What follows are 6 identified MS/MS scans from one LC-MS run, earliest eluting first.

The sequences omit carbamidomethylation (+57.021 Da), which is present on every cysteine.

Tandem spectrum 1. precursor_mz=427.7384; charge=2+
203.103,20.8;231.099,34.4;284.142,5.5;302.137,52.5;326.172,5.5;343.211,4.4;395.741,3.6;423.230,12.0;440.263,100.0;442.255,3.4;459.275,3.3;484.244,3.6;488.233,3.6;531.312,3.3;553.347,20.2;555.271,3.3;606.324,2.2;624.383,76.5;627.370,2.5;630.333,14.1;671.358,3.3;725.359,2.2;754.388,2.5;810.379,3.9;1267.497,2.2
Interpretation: TEALPPAR
Assignment confidence: 0.90
Next best: none found
PTMs: none
Matched intensity: 83%
Labelled peaks:
a(2) 203.103
b(2) 231.099
b(3) 302.137
y(3) 343.211
y(4)-NH3 423.230
y(4) 440.263
y(5) 553.347
y(6) 624.383

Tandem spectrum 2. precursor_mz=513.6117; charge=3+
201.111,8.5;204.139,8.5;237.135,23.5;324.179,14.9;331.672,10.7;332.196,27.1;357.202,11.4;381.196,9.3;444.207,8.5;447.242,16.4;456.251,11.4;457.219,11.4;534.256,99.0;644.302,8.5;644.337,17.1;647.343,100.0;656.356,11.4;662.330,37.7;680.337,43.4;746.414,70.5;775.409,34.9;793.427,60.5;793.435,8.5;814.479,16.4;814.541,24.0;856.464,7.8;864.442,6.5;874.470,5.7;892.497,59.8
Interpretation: VHPTGTSIVLSDGAGK
Assignment confidence: 0.90
Next best: none found
PTMs: none
Matched intensity: 76%
Labelled peaks:
y(2) 204.139
b(2) 237.135
y(7)++ 324.179
b(7)-H2O++ 331.672
y(4) 332.196
y(6) 534.256
y(7) 647.343
b(7)-H2O 662.330
b(7) 680.337
y(8) 746.414
b(8)-H2O 775.409
b(8) 793.427
b(9) 892.497

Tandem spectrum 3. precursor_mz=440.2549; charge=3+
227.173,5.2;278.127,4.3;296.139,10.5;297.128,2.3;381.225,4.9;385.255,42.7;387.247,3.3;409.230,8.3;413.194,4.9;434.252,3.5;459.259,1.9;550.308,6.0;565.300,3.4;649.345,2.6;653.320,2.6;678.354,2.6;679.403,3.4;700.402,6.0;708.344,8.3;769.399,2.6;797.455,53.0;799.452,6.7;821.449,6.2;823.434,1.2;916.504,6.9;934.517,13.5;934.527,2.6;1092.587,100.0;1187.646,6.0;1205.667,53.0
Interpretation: ILSAHPTVDPLR
Assignment confidence: 0.90
Next best: none found
PTMs: none
Matched intensity: 81%
Labelled peaks:
b(2) 227.173
int. SAH-H2O 278.127
int. SAH 296.139
y(3) 385.255
prec-H2O+++ 434.252
y(6) 700.402
y(7) 797.455
b(9)-H2O 916.504
b(9) 934.517
y(10) 1092.587
y(11)-H2O 1187.646
y(11) 1205.667

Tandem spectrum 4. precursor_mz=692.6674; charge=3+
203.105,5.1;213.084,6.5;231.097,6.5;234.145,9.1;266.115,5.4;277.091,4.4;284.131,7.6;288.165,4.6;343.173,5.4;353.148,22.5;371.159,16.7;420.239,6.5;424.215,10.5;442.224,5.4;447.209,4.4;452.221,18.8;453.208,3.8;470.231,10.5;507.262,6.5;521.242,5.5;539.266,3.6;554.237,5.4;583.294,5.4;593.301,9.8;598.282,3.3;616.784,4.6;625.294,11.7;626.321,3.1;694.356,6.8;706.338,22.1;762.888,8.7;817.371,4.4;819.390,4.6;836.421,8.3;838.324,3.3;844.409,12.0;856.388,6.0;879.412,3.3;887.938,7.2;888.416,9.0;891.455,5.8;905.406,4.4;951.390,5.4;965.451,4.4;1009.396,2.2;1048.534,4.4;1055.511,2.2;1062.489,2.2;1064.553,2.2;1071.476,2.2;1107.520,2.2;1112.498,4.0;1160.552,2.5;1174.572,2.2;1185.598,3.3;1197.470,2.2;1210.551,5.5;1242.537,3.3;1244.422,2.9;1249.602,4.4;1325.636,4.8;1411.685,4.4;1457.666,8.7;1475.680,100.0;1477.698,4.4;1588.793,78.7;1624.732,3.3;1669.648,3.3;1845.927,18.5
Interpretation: ETASVLPEHM[Oxidation]EESLSSVSK
Assignment confidence: 0.99
Next best: none found
PTMs: oxidation on M10
Matched intensity: 37%
Labelled peaks:
a(2) 203.105
b(2)-H2O 213.084
b(2) 231.097
y(2) 234.145
b(4)-H2O 371.159
y(4) 420.239
b(5)-H2O 470.231
y(11)-NH3++ 616.784
y(11)++ 625.294
y(8) 836.421
y(15)++ 844.409
y(16)-NH3++ 879.412
y(16)++ 887.938
b(18)++ 965.451
y(10) 1112.498
y(13)-H2O 1457.666
y(13) 1475.680

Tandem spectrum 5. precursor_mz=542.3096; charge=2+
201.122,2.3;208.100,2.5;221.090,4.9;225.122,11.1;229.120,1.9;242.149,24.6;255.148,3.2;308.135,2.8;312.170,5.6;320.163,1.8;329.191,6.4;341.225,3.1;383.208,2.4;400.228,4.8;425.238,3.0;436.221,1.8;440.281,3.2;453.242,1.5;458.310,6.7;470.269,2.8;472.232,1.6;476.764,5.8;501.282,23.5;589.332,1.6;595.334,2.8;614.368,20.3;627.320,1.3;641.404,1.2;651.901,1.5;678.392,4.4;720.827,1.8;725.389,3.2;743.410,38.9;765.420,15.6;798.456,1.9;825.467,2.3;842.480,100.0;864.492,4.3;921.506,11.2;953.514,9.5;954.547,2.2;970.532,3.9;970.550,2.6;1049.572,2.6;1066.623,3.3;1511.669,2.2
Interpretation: LQVEITAGPR
Assignment confidence: 0.99
Next best: none found
PTMs: none
Matched intensity: 75%
Labelled peaks:
b(2)-NH3 225.122
int. VE 229.120
b(2) 242.149
y(2)-NH3 255.148
y(3)-NH3 312.170
y(3) 329.191
b(3) 341.225
y(4)-NH3 383.208
y(4) 400.228
b(4)-NH3 453.242
b(4) 470.269
y(9)-H2O++ 476.764
y(5) 501.282
y(6) 614.368
y(7)-H2O 725.389
y(7) 743.410
y(8)-NH3 825.467
y(8) 842.480
y(9)-NH3 953.514
y(9) 970.532

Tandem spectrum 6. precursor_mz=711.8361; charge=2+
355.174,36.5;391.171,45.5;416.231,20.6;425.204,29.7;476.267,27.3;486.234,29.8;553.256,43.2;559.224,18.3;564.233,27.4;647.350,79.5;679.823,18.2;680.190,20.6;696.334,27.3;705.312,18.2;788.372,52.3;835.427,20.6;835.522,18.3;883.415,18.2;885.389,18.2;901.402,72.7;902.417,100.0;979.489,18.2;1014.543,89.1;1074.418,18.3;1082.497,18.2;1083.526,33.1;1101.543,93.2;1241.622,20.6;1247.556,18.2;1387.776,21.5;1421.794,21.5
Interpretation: TGYSLNSFYDQK
Assignment confidence: 0.90
Next best: none found
PTMs: none
Matched intensity: 25%
Labelled peaks:
y(4) 553.256
b(7)-H2O 705.312
y(7) 901.402
y(9)-H2O 1083.526
y(9) 1101.543
y(10)-NH3 1247.556

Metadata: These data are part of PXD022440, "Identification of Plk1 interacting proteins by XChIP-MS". The sample analysed here came from Xenopus laevis. Formaldehyde cross-linked nuclei, sonication, immunoprecipitation with anti-Plk1 or pre-immune serum on protein A Sepharose, short SDS-PAGE, in-gel trypsin digestion; nanoRSLC C18 75 cm, 180 min gradient, TripleTOF 4600, DDA top 20 CID. Experimental condition: material: chromatin immunoprecipitate from sperm nuclei replicated in egg extract; extract: formaldehyde cross-linked chromatin immunoprecipitation, in-gel tryptic digest. The protease here was trypsin. The spectra were recorded on TripleTOF 4600.